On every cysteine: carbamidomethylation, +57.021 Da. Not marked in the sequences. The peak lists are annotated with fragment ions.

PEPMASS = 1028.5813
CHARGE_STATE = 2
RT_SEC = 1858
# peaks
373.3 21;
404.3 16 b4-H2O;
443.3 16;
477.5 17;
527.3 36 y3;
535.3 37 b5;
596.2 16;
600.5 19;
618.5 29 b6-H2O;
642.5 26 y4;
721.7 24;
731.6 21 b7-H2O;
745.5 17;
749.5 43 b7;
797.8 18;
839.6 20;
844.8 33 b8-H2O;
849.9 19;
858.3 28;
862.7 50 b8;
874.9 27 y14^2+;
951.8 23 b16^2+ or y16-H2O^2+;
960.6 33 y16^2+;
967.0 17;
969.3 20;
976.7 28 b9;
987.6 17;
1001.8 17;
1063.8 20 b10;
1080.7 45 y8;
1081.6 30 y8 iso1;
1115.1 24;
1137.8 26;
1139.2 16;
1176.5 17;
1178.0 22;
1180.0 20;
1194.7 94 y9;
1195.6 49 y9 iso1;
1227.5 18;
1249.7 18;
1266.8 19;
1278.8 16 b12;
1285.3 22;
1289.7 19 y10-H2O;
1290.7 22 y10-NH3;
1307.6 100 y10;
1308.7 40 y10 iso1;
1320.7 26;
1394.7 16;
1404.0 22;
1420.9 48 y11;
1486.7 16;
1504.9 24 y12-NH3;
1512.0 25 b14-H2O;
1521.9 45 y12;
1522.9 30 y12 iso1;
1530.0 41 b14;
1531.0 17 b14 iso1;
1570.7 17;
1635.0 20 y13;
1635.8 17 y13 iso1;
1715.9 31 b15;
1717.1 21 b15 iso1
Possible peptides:
1. K[Label:13C(6)15N(2)]GDILTLLNSTNK[Label:13C(6)15N(2)]DWWK[Label:13C(6)15N(2)] - 99%
Chemical formula: C75[13C]18H146N18[15N]6O27
Calculated mass: 2055.1215 Da
Matched intensity: 66%
From protein: Spectrin alpha chain, non-erythrocytic 1 (Sptan1, P16546)
Position in protein: 990-1006
Taxon: Mus musculus
Order taken from the database: G2-D3, T11-N12, W16-K17

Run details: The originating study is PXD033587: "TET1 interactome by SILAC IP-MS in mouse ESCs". Source organism: Mus musculus. Sample conditions: material: embryonic stem cells; silac mix: empty vector IP (light) vs Tet1 FLAG IP (heavy). Proteins were proteolysed with trypsin. Data were collected with CID fragmentation on LTQ Orbitrap Velos. Expect fragment mass errors of up to 0.5 m/z.